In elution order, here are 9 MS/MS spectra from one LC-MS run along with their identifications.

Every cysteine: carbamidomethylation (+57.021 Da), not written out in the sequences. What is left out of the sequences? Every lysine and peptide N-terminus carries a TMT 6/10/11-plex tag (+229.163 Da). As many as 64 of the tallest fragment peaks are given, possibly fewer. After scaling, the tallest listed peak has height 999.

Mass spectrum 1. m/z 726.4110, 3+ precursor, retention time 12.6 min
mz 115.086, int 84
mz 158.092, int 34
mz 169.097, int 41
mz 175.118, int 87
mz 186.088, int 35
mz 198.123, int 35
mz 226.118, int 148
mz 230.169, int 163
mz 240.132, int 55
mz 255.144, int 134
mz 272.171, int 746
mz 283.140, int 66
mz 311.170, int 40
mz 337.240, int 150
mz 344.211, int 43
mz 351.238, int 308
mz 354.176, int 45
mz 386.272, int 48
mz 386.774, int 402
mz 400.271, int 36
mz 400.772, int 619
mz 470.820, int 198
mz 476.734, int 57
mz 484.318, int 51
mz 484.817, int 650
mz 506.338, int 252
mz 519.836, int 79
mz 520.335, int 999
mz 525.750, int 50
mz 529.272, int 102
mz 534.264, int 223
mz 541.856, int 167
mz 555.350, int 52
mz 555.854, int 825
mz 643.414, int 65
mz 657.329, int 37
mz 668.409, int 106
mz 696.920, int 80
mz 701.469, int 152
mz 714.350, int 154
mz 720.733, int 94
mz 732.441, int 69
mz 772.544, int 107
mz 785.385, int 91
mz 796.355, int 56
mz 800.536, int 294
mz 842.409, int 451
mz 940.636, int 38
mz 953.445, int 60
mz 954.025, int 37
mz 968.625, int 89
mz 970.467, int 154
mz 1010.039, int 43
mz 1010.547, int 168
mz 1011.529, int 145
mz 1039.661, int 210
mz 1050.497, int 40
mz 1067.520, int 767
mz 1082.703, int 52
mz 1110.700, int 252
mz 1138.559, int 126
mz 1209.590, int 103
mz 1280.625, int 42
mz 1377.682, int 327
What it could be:
1. NKVPAAAPQGAGQGAEPR, very strong, 99%
Fragment annotation: 158.092 is y1-NH3 | 169.097 is int. PA | 175.118 is y1 | 186.088 is int. QG | 198.123 is int. PQ-CO | 226.118 is int. PQ | 230.169 is tag ion | 240.132 is int. PAA | 255.144 is y2-NH3 | 272.171 is y2 | 283.140 is int. PQG | 311.170 is int. PAAA | 344.211 is b1 | 351.238 is b2++ | 354.176 is int. APQG | 400.772 is b3++ | 476.734 is y10-H2O++ | 484.817 is b5++ | 520.335 is b6++ | 525.750 is y11-NH3++ | 529.272 is y5 | 534.264 is y11++ | 555.854 is b7++ | 657.329 is y6 | 668.409 is b9++ | 696.920 is b10++ | 701.469 is b2 | 714.350 is y7 | 720.733 is precursor-NH3+++ | 732.441 is b11++ | 772.544 is a3 | 785.385 is y8 | 800.536 is b3 | 842.409 is y9 | 940.636 is a5 | 953.445 is y10-NH3 | 968.625 is b5 | 970.467 is y10 | 1039.661 is b6 | 1050.497 is y11-NH3 | 1067.520 is y11 | 1082.703 is a7 | 1110.700 is b7 | 1138.559 is y12 | 1209.590 is y13 | 1280.625 is y14 | 1377.682 is y15

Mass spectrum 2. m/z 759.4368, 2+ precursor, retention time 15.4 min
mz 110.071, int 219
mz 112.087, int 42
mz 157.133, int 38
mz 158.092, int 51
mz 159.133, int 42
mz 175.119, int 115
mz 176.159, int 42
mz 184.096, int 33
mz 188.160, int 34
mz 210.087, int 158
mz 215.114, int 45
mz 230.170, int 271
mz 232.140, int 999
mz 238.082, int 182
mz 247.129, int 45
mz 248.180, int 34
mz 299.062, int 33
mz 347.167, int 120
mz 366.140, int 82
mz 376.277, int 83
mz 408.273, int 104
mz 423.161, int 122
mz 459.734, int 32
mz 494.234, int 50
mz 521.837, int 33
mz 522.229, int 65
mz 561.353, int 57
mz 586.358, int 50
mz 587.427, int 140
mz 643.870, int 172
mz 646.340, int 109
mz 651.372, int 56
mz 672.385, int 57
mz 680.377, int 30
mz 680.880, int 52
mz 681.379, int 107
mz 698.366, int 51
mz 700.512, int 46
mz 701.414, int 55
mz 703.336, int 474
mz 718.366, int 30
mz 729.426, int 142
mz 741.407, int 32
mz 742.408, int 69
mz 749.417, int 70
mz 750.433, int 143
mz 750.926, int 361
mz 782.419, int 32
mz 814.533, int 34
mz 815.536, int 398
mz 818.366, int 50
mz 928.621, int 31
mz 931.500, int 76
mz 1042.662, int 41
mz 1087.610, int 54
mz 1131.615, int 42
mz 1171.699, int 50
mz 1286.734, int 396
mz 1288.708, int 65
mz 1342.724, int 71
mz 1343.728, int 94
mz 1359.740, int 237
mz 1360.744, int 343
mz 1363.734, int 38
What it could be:
1. KLDLNEDGR, very strong, 99%
Fragment annotation: 112.087 is R-NH3 immonium | 158.092 is y1-NH3 | 175.119 is y1 | 215.114 is y2-NH3 | 230.170 is tag ion | 232.140 is y2 | 347.167 is y3 | 521.837 is b5++ | 586.358 is b6++ | 587.427 is b1 | 643.870 is b7++ | 672.385 is b8++ | 700.512 is b2 | 703.336 is y6 | 750.433 is precursor-H2O++ | 750.926 is precursor-NH3++ | 815.536 is b3 | 818.366 is y7 | 928.621 is b4 | 1042.662 is b5 | 1171.699 is b6 | 1286.734 is b7

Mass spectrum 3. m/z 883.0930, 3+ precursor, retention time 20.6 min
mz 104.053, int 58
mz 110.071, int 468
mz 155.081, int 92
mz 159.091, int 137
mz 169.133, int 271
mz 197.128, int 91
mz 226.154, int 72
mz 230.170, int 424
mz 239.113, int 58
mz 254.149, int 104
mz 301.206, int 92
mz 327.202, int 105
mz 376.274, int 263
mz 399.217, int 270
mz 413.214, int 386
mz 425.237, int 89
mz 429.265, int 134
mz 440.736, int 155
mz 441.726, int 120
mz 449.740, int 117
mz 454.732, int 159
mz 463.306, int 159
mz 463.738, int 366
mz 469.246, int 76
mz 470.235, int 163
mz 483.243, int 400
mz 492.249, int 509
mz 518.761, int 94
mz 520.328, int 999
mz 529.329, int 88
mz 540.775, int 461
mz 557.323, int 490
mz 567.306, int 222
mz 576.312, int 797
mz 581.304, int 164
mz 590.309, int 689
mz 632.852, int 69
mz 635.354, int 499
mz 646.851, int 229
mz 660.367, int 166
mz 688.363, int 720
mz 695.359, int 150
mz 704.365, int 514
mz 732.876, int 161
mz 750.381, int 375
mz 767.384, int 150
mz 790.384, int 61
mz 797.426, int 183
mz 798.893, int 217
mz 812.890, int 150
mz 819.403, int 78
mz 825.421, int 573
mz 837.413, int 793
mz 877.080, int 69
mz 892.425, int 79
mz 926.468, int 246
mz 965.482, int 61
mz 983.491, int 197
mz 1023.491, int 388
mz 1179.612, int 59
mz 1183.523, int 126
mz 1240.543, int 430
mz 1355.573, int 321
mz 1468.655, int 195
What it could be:
1. AQQMHTGPVLDGCWSDDGSK, very strong, 99%
Fragment annotation: 104.053 is M immonium | 110.071 is H immonium | 155.081 is int. GP | 159.091 is W immonium | 169.133 is int. PV-CO | 197.128 is int. PV | 230.170 is tag ion | 239.113 is int. HT | 254.149 is int. GPV | 301.206 is b1 | 376.274 is y1 | 413.214 is b5++ | 425.237 is int. PVLD | 429.265 is b2 | 454.732 is b6-H2O++ | 463.306 is y2 | 463.738 is b6++ | 483.243 is b7-H2O++ | 492.249 is b7++ | 520.328 is y3 | 529.329 is a3 | 540.775 is b8++ | 557.323 is b3 | 581.304 is b9-H2O++ | 590.309 is b9++ | 635.354 is y4 | 646.851 is b10++ | 660.367 is a4 | 688.363 is b4 | 695.359 is b11-H2O++ | 704.365 is b11++ | 732.876 is b12++ | 750.381 is y5 | 797.426 is a5 | 812.890 is b13++ | 819.403 is y6-H2O | 825.421 is b5 | 837.413 is y6 | 877.080 is precursor-H2O+++ | 926.468 is b6 | 965.482 is b7-H2O | 983.491 is b7 | 1023.491 is y7 | 1179.612 is b9 | 1183.523 is y8 | 1240.543 is y9 | 1355.573 is y10 | 1468.655 is y11

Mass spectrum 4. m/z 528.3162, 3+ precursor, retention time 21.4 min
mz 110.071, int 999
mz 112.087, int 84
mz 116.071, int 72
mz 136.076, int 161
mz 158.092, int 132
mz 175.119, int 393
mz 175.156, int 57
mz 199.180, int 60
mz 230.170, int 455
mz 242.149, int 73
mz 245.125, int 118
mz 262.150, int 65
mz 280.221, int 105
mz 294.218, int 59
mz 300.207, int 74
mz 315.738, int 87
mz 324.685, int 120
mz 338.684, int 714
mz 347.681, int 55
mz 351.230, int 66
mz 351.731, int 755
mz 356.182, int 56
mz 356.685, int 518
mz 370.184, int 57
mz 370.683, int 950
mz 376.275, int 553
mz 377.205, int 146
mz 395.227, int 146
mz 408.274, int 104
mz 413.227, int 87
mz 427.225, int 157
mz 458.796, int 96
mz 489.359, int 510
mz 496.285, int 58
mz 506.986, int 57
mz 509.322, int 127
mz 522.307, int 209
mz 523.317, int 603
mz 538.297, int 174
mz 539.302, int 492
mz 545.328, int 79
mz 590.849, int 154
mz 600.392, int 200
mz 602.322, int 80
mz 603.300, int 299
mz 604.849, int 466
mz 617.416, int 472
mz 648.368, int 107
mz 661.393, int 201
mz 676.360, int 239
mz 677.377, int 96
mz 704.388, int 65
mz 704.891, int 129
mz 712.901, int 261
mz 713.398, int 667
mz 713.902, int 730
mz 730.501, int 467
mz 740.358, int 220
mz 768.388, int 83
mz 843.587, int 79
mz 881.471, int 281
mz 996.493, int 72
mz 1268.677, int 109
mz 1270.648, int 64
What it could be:
1. M[+15.9949]PEHLLQLK, very strong, 99%
Fragment annotation: 110.071 is H immonium | 230.170 is tag ion | 370.683 is b4++ | 376.275 is y1 | 377.205 is b1 | 427.225 is b5++ | 489.359 is y2 | 506.986 is precursor-CH4SO+++ | 539.302 is b3-CH4SO | 600.392 is y3-NH3 | 603.300 is b3 | 617.416 is y3 | 676.360 is b4-CH4SO | 730.501 is y4 | 740.358 is b4 | 843.587 is y5

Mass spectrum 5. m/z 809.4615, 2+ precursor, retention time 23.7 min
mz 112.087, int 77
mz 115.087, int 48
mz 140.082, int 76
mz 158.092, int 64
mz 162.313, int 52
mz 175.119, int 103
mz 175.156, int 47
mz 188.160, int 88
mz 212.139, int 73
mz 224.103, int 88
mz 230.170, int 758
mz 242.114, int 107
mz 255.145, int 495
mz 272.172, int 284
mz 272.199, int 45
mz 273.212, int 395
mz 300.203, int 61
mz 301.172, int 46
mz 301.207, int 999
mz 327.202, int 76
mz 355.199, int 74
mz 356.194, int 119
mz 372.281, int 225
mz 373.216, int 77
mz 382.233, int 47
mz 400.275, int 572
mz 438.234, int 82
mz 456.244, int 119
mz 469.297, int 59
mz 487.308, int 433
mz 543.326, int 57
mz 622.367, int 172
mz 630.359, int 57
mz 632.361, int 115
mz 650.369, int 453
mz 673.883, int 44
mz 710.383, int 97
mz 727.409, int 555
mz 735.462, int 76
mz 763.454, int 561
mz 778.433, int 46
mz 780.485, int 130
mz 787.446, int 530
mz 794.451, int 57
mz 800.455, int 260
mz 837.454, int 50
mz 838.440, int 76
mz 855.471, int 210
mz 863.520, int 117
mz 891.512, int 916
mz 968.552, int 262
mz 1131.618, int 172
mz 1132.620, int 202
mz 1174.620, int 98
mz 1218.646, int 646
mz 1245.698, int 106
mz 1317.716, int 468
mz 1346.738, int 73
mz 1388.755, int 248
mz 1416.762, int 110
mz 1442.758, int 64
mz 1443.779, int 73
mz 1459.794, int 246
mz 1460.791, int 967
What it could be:
1. AVSYLQPSGLTPR, very strong, 99%
Fragment annotation: 112.087 is R-NH3 immonium | 158.092 is y1-NH3 | 175.119 is y1 | 224.103 is int. PSG-H2O | 230.170 is tag ion | 242.114 is int. PSG | 255.145 is y2-NH3 | 272.172 is y2 | 273.212 is a1 | 301.207 is b1 | 355.199 is y7-H2O++ | 356.194 is y3-NH3 | 372.281 is a2 | 373.216 is y3 | 400.275 is b2 | 456.244 is int. PSGLT | 469.297 is b3-H2O | 487.308 is b3 | 543.326 is y5 | 630.359 is y6 | 632.361 is b4-H2O | 650.369 is b4 | 710.383 is y7-NH3 | 727.409 is y7 | 735.462 is a5 | 763.454 is b5 | 800.455 is precursor-H2O++ | 837.454 is y8-H2O | 838.440 is y8-NH3 | 855.471 is y8 | 863.520 is a6 | 891.512 is b6 | 968.552 is y9 | 1131.618 is y10 | 1132.620 is b9 | 1218.646 is y11 | 1245.698 is b10 | 1317.716 is y12 | 1346.738 is b11

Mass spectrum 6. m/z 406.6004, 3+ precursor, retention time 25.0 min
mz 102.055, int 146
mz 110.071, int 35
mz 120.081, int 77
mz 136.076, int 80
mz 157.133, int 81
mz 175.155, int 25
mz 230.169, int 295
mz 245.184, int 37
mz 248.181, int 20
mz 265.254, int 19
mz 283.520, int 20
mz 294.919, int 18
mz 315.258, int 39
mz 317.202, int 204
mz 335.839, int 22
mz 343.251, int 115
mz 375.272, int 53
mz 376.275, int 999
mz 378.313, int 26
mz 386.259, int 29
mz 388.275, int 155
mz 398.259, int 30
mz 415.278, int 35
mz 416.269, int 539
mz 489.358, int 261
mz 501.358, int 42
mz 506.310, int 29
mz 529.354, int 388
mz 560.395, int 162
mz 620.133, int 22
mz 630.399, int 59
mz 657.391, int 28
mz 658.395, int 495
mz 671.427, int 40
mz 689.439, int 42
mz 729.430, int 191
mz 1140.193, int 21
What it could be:
1. SVLEAIK, very strong, 99%
Fragment annotation: 102.055 is E immonium | 230.169 is tag ion | 245.184 is y2++ | 317.202 is b1 | 376.275 is y1 | 388.275 is a2 | 398.259 is b2-H2O | 416.269 is b2 | 489.358 is y2 | 501.358 is a3 | 529.354 is b3 | 560.395 is y3 | 630.399 is a4 | 658.395 is b4 | 671.427 is y4-H2O | 689.439 is y4 | 729.430 is b5

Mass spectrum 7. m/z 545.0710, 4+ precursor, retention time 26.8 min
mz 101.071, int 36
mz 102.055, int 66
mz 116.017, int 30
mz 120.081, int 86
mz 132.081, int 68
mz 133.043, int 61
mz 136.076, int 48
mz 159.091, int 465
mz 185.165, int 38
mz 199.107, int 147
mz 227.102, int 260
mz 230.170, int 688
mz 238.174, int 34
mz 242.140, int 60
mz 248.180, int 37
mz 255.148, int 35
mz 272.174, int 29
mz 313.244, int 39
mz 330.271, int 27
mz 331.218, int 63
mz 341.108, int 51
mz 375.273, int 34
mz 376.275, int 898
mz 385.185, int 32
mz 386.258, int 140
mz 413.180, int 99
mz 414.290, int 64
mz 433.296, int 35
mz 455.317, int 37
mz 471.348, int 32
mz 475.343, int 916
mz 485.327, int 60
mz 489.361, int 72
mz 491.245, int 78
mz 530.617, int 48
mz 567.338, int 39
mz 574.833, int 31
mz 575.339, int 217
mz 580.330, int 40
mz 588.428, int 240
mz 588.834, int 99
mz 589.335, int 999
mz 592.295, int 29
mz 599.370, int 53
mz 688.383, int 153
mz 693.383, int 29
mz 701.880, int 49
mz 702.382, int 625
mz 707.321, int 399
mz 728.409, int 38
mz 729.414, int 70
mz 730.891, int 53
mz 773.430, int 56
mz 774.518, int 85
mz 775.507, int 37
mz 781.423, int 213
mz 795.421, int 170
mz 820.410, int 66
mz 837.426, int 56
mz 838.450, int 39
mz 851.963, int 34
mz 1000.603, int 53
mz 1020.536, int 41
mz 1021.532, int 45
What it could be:
1. TCTDIKPEWLVK, very strong, 99%
Fragment annotation: 102.055 is E immonium | 133.043 is C(cam) immonium | 159.091 is W immonium | 199.107 is int. PE-CO | 227.102 is int. PE | 230.170 is tag ion | 238.174 is y2++ | 331.218 is b1 | 376.275 is y1 | 413.180 is int. PEW | 455.317 is int. KP | 471.348 is int. IK | 475.343 is y2 | 491.245 is b2 | 580.330 is b6-H2O++ | 588.428 is y3 | 589.335 is b6++ | 592.295 is b3 | 693.383 is b8-H2O++ | 702.382 is b8++ | 707.321 is b4 | 795.421 is b9++ | 820.410 is b5 | 851.963 is b10++ | 1000.603 is y6

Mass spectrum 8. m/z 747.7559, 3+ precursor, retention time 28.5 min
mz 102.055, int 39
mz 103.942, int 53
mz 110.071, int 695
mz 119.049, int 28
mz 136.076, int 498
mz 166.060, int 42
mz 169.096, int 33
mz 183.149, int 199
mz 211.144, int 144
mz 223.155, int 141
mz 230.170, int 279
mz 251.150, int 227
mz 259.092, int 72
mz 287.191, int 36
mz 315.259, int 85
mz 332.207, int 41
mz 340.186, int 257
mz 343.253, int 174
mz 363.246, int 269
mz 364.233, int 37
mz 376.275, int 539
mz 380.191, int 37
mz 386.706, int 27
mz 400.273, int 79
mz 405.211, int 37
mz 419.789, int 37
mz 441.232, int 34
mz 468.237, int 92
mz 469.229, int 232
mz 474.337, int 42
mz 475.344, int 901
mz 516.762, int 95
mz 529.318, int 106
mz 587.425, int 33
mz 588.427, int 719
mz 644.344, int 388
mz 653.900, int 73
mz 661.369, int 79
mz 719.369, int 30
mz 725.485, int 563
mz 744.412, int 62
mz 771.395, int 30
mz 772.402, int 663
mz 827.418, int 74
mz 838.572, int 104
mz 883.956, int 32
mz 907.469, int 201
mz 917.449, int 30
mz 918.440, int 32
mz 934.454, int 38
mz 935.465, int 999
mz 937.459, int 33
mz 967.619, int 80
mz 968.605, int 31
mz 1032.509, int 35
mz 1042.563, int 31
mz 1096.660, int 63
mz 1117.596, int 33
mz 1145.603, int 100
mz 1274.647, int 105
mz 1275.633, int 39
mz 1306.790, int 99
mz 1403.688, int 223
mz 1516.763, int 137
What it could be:
1. GLEDQYPIEEIHLVK, very strong, 99%
Fragment annotation: 102.055 is E immonium | 110.071 is H immonium | 136.076 is Y immonium | 183.149 is int. PI-CO | 211.144 is int. PI | 223.155 is int. IH-CO | 230.170 is tag ion | 251.150 is int. IH | 259.092 is int. EE | 287.191 is b1 | 340.186 is int. PIE | 363.246 is y4++ | 364.233 is int. IHL | 376.275 is y1 | 380.191 is int. EIH | 400.273 is b2 | 419.789 is y5++ | 469.229 is int. PIEE | 475.344 is y2 | 529.318 is b3 | 588.427 is y3 | 644.344 is b4 | 653.900 is y9++ | 719.369 is int. PIEEIH | 725.485 is y4 | 744.412 is a5 | 772.402 is b5 | 827.418 is b12++ | 838.572 is y5 | 883.956 is b13++ | 907.469 is a6 | 917.449 is b6-H2O | 918.440 is b6-NH3 | 935.465 is b6 | 967.619 is y6 | 1032.509 is b7 | 1096.660 is y7 | 1145.603 is b8 | 1274.647 is b9 | 1306.790 is y9 | 1403.688 is b10 | 1516.763 is b11

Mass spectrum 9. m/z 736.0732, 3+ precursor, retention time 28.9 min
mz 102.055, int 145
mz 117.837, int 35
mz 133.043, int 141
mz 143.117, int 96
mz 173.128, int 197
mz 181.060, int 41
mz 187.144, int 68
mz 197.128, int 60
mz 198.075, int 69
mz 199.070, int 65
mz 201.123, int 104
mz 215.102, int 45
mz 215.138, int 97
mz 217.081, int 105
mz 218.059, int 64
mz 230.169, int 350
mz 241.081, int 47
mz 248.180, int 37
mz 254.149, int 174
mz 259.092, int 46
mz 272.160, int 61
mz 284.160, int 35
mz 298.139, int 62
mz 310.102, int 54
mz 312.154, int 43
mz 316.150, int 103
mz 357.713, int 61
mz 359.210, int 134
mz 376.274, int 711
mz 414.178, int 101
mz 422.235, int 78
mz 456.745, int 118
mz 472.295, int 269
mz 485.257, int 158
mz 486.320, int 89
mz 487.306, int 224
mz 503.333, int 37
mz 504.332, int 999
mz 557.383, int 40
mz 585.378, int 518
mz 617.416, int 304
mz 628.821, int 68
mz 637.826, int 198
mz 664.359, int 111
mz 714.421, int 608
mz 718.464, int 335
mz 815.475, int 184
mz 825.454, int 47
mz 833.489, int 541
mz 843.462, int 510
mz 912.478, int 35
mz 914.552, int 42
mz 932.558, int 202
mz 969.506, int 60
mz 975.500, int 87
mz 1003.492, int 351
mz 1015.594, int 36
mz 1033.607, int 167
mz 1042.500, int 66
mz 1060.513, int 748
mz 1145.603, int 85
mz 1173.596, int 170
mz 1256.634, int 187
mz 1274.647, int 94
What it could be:
1. ELLEECGLTVDTLQK, very strong, 99%
Fragment annotation: 102.055 is E immonium | 133.043 is C(cam) immonium | 173.128 is int. TV-CO | 187.144 is int. LT-CO | 197.128 is int. LT-H2O | 199.070 is int. DT-H2O | 201.123 is int. TV | 215.102 is int. VD | 215.138 is int. LT | 217.081 is int. DT | 218.059 is int. CG | 230.169 is tag ion | 241.081 is int. EE-H2O | 254.149 is int. GLT-H2O | 259.092 is int. EE | 272.160 is int. GLT | 298.139 is int. TVD-H2O | 316.150 is int. TVD | 359.210 is b1 | 376.274 is y1 | 472.295 is b2 | 485.257 is int. LLEE | 486.320 is y2-H2O | 487.306 is y2-NH3 | 504.332 is y2 | 557.383 is a3 | 585.378 is b3 | 617.416 is y3 | 714.421 is b4 | 718.464 is y4 | 815.475 is y5-H2O | 825.454 is b5-H2O | 833.489 is y5 | 843.462 is b5 | 914.552 is y6-H2O | 932.558 is y6 | 975.500 is a6 | 1003.492 is b6 | 1015.594 is y7-H2O | 1033.607 is y7 | 1042.500 is b7-H2O | 1060.513 is b7 | 1145.603 is a8 | 1173.596 is b8 | 1256.634 is b9-H2O | 1274.647 is b9

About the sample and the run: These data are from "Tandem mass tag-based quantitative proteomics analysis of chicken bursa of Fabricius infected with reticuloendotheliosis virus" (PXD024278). Sampled organism(s): Gallus gallus. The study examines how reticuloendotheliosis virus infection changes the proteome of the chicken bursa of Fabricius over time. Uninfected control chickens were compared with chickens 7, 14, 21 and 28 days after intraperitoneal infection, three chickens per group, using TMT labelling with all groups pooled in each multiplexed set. The peptides come from proteins digested with trypsin. Note that the data were acquired on Q Exactive Plus with HCD fragmentation.